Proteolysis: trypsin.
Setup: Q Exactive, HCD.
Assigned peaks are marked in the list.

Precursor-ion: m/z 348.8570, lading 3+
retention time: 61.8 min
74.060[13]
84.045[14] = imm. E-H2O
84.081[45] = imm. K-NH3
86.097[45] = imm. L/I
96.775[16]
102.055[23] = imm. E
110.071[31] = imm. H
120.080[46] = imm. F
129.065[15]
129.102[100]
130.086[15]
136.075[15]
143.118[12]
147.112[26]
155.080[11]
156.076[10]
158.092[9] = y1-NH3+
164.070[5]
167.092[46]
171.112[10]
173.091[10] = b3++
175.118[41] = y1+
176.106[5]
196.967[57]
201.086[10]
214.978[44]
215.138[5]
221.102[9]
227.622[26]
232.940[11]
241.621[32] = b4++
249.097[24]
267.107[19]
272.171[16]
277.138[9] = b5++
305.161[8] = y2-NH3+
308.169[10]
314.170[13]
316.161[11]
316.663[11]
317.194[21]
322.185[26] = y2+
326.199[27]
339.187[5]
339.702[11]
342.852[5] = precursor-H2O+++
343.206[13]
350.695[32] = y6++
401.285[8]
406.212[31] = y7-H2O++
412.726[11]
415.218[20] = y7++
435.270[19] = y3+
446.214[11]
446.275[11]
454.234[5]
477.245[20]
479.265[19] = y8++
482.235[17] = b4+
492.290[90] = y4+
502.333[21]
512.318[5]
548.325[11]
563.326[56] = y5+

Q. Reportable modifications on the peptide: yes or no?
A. No, none to report.

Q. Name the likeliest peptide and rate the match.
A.
  SKEHAGLFR [firm, 99%]

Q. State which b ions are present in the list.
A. b3, b4 and b5.

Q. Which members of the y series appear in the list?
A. y1, y2, y3, y4, y5, y6, y7 and y8.